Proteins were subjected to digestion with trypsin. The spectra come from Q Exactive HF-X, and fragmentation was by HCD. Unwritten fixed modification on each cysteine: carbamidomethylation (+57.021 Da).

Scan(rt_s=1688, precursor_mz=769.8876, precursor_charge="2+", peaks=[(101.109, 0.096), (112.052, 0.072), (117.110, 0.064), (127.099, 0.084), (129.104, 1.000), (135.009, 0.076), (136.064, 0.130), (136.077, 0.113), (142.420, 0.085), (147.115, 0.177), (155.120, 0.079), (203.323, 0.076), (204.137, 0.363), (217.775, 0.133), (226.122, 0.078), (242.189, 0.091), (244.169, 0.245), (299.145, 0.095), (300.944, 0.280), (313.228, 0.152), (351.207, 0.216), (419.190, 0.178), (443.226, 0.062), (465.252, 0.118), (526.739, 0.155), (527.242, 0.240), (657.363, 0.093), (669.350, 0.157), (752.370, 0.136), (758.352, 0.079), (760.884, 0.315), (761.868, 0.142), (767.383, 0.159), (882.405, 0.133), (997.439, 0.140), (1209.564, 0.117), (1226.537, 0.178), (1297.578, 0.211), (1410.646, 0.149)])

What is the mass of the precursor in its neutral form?
1537.761 Da, i.e. (m/z − 1.00728) × 2.

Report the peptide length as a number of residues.
14 residues.

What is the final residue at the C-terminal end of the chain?
Lysine, i.e. K.

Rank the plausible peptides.
KLATQDDSNTNFGK (prob. 0.99)

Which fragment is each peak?
a1 101.109 | y1-H2O 129.104 | y1 147.115 | y2 204.137 | b2 242.189 | b3 313.228 | y3 351.207 | y4 465.252 | b6 657.363 | p-H2O(2+) 760.884 | y7 767.383 | y8 882.405 | y9 997.439 | y11 1226.537 | y12 1297.578

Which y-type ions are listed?
y1, y2, y3, y4, y7, y8, y9, y11 and y12.

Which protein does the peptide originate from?
Magnesium transporter MgtE (mgtE, A0AAW8RGW6, Carnobacterium divergens), residues 343 to 356.